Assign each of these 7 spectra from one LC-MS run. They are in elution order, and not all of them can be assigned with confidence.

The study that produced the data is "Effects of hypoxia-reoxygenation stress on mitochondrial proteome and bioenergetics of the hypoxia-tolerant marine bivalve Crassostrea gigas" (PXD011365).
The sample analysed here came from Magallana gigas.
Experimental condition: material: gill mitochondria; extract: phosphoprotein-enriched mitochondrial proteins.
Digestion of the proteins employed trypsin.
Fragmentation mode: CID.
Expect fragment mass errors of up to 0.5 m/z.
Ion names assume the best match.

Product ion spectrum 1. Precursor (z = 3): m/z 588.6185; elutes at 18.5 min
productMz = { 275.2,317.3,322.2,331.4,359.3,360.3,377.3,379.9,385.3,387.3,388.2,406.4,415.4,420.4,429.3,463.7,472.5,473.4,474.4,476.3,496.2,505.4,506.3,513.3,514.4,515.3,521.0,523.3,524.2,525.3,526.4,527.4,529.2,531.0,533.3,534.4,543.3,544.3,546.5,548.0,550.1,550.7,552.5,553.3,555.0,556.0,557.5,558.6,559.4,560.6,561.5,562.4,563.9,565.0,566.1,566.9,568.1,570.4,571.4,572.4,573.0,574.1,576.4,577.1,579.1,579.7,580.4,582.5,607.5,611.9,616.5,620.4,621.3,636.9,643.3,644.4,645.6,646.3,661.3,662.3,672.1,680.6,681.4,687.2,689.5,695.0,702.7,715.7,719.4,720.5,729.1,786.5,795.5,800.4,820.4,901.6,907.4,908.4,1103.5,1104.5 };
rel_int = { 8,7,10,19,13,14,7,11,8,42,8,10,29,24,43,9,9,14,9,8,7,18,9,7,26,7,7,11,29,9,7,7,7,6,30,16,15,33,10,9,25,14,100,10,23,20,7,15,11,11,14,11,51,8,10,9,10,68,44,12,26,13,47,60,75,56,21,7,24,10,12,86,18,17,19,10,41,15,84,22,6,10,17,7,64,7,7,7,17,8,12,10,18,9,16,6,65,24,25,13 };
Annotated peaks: [(377.3, "y3 +SDR"), (476.3, "y4 +V"), (533.3, "y5 +G"), (620.4, "y6 +S"), (719.4, "y7 +V"), (820.4, "y8 +T"), (907.4, "y9 +S"), (1103.5, "y11 +PV"), (552.5, "y11^2"), (689.5, "y13^2 +HH"), (387.3, "b3 +DRD"), (524.2, "b4 +H"), (661.3, "b5 +H"), (331.4, "b5^2"), (379.9, "b6^2 +P"), (429.3, "b7^2 +V"), (523.3, "b9^2 +ST"), (573.0, "b10^2 +V"), (616.5, "b11^2 +S"), (795.5, "b15^2"), (643.3, "b5-H2O"), (563.9, "b10-H2O^2"), (496.2, "a4"), (359.3, "a3 or y3-H2O"), (388.2, "b3+i"), (525.3, "b4+i"), (621.3, "y6+i"), (644.4, "b5-H2O+i"), (662.3, "b5+i"), (720.5, "y7+i"), (908.4, "y9+i"), (1104.5, "y11+i")]
Ranking:
1. DRDHHPVSTVSGVSDR	99%
Mass error: -0.6 ppm | Intensity explained: 45%

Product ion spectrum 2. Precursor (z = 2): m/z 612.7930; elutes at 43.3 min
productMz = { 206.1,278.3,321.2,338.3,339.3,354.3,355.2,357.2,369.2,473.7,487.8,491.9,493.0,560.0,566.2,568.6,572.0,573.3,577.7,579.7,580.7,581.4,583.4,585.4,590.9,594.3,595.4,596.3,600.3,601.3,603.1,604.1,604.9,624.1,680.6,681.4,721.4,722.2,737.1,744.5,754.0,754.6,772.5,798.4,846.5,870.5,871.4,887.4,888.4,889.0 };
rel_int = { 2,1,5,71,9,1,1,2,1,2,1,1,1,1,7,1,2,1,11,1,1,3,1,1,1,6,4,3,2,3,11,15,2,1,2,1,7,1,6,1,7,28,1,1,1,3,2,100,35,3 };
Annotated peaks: [(338.3, "y2 +YR"), (566.2, "y4 +LD"), (887.4, "b8"), (754.6, "b7-H2O"), (870.5, "b8-NH3"), (604.1, "precursor-H2O^2"), (871.4, "b8-NH3+i"), (888.4, "b8+i")]
Ranking:
1. RGENAMLDYR	75%

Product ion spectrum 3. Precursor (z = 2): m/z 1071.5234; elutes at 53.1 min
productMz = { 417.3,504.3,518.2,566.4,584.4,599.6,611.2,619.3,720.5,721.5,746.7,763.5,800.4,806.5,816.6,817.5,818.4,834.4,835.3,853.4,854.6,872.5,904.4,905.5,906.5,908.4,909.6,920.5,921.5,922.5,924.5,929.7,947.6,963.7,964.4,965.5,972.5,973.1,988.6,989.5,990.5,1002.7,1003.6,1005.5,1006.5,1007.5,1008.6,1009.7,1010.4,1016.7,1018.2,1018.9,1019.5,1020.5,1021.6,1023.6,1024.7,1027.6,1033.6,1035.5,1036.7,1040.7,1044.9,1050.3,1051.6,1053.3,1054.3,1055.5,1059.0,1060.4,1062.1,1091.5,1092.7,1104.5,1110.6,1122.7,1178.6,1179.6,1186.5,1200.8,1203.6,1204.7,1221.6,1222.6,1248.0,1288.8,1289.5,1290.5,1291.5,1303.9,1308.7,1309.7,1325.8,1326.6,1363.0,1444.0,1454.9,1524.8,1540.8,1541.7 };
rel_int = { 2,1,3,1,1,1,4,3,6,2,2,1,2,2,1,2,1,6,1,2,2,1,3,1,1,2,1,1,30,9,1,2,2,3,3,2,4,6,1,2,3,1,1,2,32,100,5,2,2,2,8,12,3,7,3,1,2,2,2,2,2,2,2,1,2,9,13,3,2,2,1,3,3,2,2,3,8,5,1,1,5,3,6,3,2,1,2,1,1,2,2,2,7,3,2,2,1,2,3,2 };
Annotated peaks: [(518.2, "y4"), (619.3, "y5 +T"), (720.5, "y6 +T"), (834.4, "y7 +N"), (921.5, "y8 +S"), (1020.5, "y9 +V"), (1091.5, "y10 +A"), (1178.6, "y11 +S"), (1540.8, "y14 +SQF"), (972.5, "y18^2"), (964.4, "b9"), (1122.7, "b11 +SA"), (1221.6, "b12 +V"), (1308.7, "b13 +S"), (904.4, "y8-NH3"), (800.4, "b8-NH3"), (947.6, "b9-NH3"), (1033.6, "b10-H2O"), (1203.6, "b12-H2O"), (721.5, "y6+i"), (835.3, "y7+i"), (905.5, "y8-NH3+i"), (922.5, "y8+i"), (965.5, "b9+i"), (1021.6, "y9+i"), (1179.6, "y11+i"), (1222.6, "b12+i"), (1309.7, "b13+i"), (1541.7, "y14+i")]
Ranking:
1. VVTSNTSQFSAVSNTTTQNR	99%
Mass error: -1.2 ppm | Intensity explained: 30%

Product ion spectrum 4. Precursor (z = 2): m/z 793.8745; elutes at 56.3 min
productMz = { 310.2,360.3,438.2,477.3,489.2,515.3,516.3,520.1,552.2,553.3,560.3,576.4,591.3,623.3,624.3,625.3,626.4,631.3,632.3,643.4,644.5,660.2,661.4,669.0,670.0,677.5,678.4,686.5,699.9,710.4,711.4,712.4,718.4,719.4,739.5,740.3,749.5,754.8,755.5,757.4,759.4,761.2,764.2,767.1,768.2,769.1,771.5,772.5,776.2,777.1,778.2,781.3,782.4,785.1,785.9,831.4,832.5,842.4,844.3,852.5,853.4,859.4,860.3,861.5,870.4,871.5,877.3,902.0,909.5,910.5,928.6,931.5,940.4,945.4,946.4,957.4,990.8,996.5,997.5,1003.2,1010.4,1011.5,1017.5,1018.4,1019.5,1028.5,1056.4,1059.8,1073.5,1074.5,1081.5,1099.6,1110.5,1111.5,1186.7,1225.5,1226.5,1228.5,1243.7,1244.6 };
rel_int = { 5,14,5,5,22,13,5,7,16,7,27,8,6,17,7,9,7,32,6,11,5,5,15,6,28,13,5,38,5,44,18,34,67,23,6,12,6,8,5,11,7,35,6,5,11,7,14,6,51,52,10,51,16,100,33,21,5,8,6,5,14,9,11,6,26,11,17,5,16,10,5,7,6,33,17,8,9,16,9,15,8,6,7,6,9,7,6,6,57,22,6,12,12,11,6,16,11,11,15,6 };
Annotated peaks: [(310.2, "y2 +YK"), (438.2, "y3 +Q"), (552.2, "y4 +N"), (623.3, "y5 +A"), (710.4, "y6 +S"), (781.3, "y7 +A"), (909.5, "y8 +Q"), (996.5, "y9 +S"), (1110.5, "y10 +N"), (1225.5, "y11 +D"), (670.0, "y12^2 +I"), (477.3, "b4"), (591.3, "b5 +N"), (877.3, "b8 +SQA"), (764.2, "y7-NH3"), (660.2, "b6-H2O"), (859.4, "b8-H2O"), (860.3, "b8-NH3"), (1017.5, "b10-H2O"), (785.1, "precursor-H2O^2"), (553.3, "y4+i"), (624.3, "y5+i"), (711.4, "y6+i"), (782.4, "y7+i"), (861.5, "b8-NH3+i"), (910.5, "y8+i"), (997.5, "y9+i"), (1226.5, "y11+i")]
Ranking:
1. FTIDNSQASANQYK	99%
Mass error: -1.8 ppm | Intensity explained: 31%

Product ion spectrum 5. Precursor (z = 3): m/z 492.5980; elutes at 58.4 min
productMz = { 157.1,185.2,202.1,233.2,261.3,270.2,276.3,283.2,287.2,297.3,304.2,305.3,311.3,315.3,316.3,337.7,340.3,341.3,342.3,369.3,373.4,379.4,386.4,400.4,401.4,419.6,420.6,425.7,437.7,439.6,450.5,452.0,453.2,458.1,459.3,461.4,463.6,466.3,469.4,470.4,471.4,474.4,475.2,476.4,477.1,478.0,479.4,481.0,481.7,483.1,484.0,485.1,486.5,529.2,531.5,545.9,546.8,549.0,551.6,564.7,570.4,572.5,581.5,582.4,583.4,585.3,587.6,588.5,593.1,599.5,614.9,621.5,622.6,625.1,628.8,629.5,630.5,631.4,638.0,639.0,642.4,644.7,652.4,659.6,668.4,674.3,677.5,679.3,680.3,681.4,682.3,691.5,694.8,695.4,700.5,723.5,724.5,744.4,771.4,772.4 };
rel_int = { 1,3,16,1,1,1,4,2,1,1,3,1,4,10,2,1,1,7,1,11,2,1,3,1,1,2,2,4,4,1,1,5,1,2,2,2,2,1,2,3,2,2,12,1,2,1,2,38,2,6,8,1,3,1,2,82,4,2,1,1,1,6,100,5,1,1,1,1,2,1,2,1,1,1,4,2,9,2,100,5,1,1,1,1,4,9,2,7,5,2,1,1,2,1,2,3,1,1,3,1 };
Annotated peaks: [(437.7, "y7^2"), (545.9, "y9^2 +TD"), (581.5, "y10^2 +A"), (638.0, "y11^2 +L"), (202.1, "b2 +SN"), (315.3, "b3 +L"), (386.4, "b4 +A"), (369.3, "b4-NH3")]
Ranking:
1. SNLATDELTTVRR	99%
Mass error: -1.2 ppm | Intensity explained: 55%

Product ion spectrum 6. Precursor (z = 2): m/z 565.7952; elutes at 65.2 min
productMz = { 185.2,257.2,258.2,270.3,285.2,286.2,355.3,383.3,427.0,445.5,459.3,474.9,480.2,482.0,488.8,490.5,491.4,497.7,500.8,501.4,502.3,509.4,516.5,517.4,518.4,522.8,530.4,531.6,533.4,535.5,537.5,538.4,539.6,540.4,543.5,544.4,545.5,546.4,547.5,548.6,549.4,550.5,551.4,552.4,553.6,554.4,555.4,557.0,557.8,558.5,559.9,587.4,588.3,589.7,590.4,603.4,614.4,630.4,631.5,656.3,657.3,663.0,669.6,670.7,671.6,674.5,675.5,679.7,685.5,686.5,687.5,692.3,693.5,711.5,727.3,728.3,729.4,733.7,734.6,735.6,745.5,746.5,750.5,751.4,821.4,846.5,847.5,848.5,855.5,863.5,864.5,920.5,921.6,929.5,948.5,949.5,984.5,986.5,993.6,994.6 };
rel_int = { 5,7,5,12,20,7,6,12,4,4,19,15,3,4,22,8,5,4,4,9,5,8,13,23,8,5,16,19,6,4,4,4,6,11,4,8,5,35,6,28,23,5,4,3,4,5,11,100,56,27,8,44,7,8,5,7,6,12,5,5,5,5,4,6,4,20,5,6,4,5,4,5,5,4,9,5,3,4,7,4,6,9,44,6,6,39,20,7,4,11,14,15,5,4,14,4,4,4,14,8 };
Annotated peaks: [(517.4, "y4"), (630.4, "y5 +I"), (745.5, "y6 +D"), (846.5, "y7 +T"), (993.6, "y8 +F"), (285.2, "b2 +HF"), (501.4, "b4 +TD"), (614.4, "b5 +I"), (727.3, "b6 +L"), (855.5, "b7 +Q"), (984.5, "b8 +E"), (257.2, "a2"), (557.0, "precursor-H2O^2"), (518.4, "y4+i"), (631.5, "y5+i"), (728.3, "b6+i"), (847.5, "y7+i"), (994.6, "y8+i")]
Ranking:
1. HFTDILQEK	99%
Mass error: -0.8 ppm | Intensity explained: 27%

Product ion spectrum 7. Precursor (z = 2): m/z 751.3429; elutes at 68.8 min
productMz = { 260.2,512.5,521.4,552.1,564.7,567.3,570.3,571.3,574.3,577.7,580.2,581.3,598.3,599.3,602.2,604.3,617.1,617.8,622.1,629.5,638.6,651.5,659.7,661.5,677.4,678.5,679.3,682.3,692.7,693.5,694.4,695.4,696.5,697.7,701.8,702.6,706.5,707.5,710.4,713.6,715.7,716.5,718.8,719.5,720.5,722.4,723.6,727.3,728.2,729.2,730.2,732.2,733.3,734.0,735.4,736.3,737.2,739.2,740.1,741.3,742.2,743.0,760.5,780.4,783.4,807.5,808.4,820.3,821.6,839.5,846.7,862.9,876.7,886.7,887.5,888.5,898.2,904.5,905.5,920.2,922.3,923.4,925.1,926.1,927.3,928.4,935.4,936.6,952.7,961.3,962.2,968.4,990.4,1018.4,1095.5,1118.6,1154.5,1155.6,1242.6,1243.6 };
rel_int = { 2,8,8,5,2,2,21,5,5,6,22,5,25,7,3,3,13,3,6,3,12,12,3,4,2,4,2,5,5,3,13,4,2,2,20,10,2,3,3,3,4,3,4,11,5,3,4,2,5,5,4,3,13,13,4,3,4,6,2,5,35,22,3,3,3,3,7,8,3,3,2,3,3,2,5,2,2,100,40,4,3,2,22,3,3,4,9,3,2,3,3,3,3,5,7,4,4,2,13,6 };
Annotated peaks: [(694.4, "y5"), (807.5, "y6 +I"), (904.5, "y7 +P"), (638.6, "y10^2 +FSH"), (598.3, "b5"), (808.4, "b7 +PI"), (887.5, "y7-NH3"), (1018.4, "b9-H2O"), (570.3, "a5"), (580.2, "b5-H2O or y4"), (742.2, "precursor-H2O^2"), (599.3, "b5+i"), (888.5, "y7-NH3+i"), (905.5, "y7+i")]
Ranking:
1. [Gln->pyro-Glu]-QDFSHPINNQYR	99%
Mass error: -2.2 ppm | Intensity explained: 41%